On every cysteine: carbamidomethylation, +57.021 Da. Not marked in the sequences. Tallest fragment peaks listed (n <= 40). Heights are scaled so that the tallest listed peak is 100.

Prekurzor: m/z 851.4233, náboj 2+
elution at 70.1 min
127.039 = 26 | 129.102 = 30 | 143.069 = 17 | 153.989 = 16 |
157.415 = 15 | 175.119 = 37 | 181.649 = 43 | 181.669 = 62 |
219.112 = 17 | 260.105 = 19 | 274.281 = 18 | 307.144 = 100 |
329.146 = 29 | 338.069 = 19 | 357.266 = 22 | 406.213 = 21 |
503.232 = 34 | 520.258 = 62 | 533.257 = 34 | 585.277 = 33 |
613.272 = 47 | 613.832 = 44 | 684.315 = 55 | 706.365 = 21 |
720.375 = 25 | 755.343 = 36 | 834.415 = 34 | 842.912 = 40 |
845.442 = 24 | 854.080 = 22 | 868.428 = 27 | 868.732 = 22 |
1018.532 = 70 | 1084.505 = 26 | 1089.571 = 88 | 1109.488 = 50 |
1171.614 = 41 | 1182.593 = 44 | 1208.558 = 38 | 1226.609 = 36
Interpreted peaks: 307.144 y2; 406.213 y3; 520.258 y4; 720.375 y6; 834.415 y7; 1018.532 y9; 1089.571 y10; 1226.609 y11; 329.146 b4; 613.272 b6; 684.315 b7; 755.343 b8; 868.428 b9; 1182.593 b12; 129.102 y1-H2O; 503.232 y4-NH3; 533.257 b11-H2O++; 585.277 a6; 842.912 precursor-NH3++; 219.112 internal-AF; 260.105 internal-VC
Putative IDs:
* GAEAFHAALNTVNVCK, probability 99%
PTMs: only the fixed ones | Bonds covered: 10 of 15 | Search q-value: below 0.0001 | Protein: Probable acyl-CoA dehydrogenase FadE4 (fadE4, P96414) | Protein positions: 234-249 | Taxon: Mycobacterium tuberculosis | Observed mass: 1700.832 Da

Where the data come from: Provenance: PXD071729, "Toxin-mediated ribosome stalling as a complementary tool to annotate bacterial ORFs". Sample from Mycobacterium tuberculosis H37Rv. The peptides result from digestion with trypsin. Acquisition instrument: Orbitrap Eclipse.